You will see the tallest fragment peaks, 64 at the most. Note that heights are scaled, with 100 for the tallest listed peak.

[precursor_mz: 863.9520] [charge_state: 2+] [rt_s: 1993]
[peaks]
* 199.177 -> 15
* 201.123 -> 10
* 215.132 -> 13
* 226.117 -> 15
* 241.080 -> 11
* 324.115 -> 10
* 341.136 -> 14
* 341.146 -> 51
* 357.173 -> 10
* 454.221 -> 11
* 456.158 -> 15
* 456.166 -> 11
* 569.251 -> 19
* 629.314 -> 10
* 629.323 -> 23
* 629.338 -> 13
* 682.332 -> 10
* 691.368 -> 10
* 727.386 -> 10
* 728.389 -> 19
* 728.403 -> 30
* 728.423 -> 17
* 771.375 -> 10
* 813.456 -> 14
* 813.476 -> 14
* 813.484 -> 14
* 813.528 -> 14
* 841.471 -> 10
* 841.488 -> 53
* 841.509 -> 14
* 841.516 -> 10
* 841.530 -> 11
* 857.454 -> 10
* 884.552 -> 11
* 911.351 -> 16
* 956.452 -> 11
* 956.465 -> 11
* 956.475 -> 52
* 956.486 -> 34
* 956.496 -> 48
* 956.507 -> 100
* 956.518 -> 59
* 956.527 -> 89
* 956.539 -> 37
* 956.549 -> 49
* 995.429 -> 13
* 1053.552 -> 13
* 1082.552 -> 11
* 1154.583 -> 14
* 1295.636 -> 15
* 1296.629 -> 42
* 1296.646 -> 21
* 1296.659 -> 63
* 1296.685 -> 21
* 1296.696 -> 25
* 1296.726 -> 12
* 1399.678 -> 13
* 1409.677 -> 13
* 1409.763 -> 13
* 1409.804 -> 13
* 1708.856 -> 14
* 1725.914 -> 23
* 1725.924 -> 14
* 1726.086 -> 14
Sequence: IRETEVIDPQDLLEG (90%)
Modifications: none
Intensity explained: 16%
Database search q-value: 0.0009
Source protein: Syndecan-4 (SDC4, P31431)
Neutral mass: 1725.889 Da
Peak labels:
y7	771.375
b5	629.323
b6	728.389
b7	841.471
b8	956.507
b9	1053.552
b11	1296.646
b12	1409.763
a7	813.476

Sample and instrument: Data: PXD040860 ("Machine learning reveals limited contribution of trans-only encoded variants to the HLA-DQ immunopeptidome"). The analysed material came from Homo sapiens. Recorded for this sample: run type: fraction series; strain: IHW09063; material: HLA-homozygous B lymphoblastoid cells; medium: RPMI with 15% fetal bovine serum and sodium pyruvate; extract: HLA-DQ-bound peptides (SPVL3 antibody affinity eluate); fraction: RP-HPLC fraction 23. Enzyme: none (no digestion step). MS used: TripleTOF 5600.